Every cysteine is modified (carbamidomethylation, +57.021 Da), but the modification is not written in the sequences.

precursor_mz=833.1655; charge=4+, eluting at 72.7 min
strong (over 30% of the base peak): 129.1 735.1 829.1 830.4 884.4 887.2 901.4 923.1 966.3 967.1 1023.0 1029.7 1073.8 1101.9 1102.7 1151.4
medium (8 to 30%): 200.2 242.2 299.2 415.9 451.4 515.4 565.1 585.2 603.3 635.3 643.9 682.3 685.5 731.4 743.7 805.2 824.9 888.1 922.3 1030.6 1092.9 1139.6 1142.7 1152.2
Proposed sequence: KVASSEEVAQVGTISAN[Deamidated]GDKEIGEMIAHAMQK (strong, 85%)
Formula: C139H233N39O51S2; Mass error: +1.5 ppm; Backbone bonds with an ion: 11 of 31
Assigned peaks: 129.1: y1-H2O, 200.2: a2, 299.2: b3, 415.9: b8^2+, 451.4: b9^2+, 515.4: b10^2+, 565.1: b11^2+, 585.2: b6-NH3, 643.9: b13^2+, 682.3: y19^3+, 685.5: y6, 731.4: b7, 735.1: y21^3+, 743.7: y13^2+ or b15^2+, 830.4: b8, 884.4: b9-NH3, 887.2: y16^2+, 901.4: b9, 922.3: y17^2+, 966.3: y18^2+, 1023.0: y19^2+, 1029.7: b10, 1030.6: b10 isotope, 1101.9: y21^2+, 1151.4: y22^2+

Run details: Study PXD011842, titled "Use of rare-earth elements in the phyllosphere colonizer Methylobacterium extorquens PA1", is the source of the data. Sample from Methylorubrum extorquens PA1. Experimental condition: strain: PA1; material: bacterial cells. The digestion used trypsin. Which instrument and fragmentation? Orbitrap Fusion and HCD. Expect fragment mass errors of up to 0.5 m/z.